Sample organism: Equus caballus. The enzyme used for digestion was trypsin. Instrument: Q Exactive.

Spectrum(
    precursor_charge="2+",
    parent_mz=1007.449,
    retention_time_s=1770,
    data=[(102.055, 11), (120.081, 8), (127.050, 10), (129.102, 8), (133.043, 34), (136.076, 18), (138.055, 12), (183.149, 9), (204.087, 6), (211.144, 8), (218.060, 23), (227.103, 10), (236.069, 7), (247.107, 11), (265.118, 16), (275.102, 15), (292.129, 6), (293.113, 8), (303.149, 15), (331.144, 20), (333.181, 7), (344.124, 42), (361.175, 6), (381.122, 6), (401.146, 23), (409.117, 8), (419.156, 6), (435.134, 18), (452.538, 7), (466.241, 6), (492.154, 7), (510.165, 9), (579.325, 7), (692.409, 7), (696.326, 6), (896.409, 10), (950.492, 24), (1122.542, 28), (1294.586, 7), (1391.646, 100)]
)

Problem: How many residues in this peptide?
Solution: The peptide has 18 residues.

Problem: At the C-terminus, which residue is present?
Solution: G, that is, glycine.

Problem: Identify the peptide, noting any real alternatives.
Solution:
1) EYC(+57.02)GIPGDGDEELLRFSG (very high)

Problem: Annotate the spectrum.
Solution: 466.24 -> y(4), 579.33 -> y(5), 692.41 -> y(6), 950.49 -> y(8), 1122.54 -> y(10), 1294.59 -> y(12), 1391.65 -> y(13), 696.33 -> y(13)(2+), 293.11 -> b(2), 510.17 -> b(4), 292.13 -> y(3)-18, 275.10 -> b(2)-18, 435.13 -> b(3)-18, 492.15 -> b(4)-18, 102.06 -> a(1), 265.12 -> a(2), 183.15 -> internal IP-28, 211.14 -> internal IP, 218.06 -> internal C(+57.02)G, 331.14 -> internal C(+57.02)GI, 381.12 -> internal YC(+57.02)G, 120.08 -> Imm-F, 133.04 -> Imm-C(cam), 136.08 -> Imm-Y

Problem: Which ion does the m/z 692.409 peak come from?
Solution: What appears at m/z 692.409 is y(6), namely the last 6 residues (LLRFSG), charge 1+.

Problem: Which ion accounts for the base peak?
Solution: The signal at m/z 1391.646 corresponds to y(13), namely the last 13 residues (PGDGDEELLRFSG), charge 1+.

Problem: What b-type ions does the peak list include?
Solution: b2 and b4.

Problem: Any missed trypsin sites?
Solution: Missed cleavages: 1; C-terminal to R15.